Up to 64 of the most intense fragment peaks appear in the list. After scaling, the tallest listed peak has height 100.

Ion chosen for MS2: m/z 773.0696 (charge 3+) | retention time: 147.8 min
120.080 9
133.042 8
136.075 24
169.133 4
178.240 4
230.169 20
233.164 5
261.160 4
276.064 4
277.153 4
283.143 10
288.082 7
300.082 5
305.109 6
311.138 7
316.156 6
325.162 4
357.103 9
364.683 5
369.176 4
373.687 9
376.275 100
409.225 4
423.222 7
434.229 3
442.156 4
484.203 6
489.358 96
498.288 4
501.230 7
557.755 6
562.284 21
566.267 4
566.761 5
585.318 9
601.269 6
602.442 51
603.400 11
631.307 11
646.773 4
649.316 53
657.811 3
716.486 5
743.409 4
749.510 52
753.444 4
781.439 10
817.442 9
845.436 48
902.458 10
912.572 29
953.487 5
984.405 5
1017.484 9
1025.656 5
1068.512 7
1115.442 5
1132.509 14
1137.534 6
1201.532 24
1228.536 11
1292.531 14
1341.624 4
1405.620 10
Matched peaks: 376.275 -> y1, 489.358 -> y2, 602.442 -> y3, 749.510 -> y4, 912.572 -> y5, 1025.656 -> y6, 434.229 -> b2, 562.284 -> b3, 649.316 -> b4, 845.436 -> b6, 902.458 -> b7, 1017.484 -> b8, 1132.509 -> b9, 1292.531 -> b10, 1405.620 -> b11, 498.288 -> b3-CH4SO, 585.318 -> b4-CH4SO, 631.307 -> b4-H2O, 781.439 -> b6-CH4SO, 953.487 -> b8-CH4SO, 1068.512 -> b9-CH4SO, 1228.536 -> b10-CH4SO, 1341.624 -> b11-CH4SO, 817.442 -> a6, 233.164 -> internal-FL-CO, 261.160 -> internal-FL, 276.064 -> internal-DC(cam), 277.153 -> internal-LY, 283.143 -> internal-YF-CO, 288.082 -> internal-GDD, 311.138 -> internal-YF, 369.176 -> internal-PVGD, 484.203 -> internal-PVGDD, 120.080 -> Imm-F, 133.042 -> Imm-C(cam), 136.075 -> Imm-Y, 230.169 -> whole tag
Assignment: (tmt)-M(ox)GQSPVGDDC(cam)LYFLLK(tmt) (confidence 99%)
Theoretical neutral mass: 2316.1900 Da | Precursor mass error: -1.3 ppm | Matched intensity: 81% | Cleavages seen: 13 of 15 | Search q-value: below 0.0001 | Source protein: Nicotinamide N-methyltransferase (NNMT, A0ABI7ZDY4) | Location: 27-42 | Precursor neutral mass: 2316.187 Da | Residues whose order the peaks leave open: M1-G2, P5-V6

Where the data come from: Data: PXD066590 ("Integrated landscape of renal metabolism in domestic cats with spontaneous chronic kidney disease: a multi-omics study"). The biological source of the sample is Felis catus. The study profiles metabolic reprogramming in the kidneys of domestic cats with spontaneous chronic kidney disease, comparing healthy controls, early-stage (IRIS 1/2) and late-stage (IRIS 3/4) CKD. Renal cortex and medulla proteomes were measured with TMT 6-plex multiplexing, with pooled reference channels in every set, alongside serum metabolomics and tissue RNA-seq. Conditions of this sample: material: kidney cortex. Protein cleavage by trypsin. Spectrometer: Orbitrap Fusion Lumos.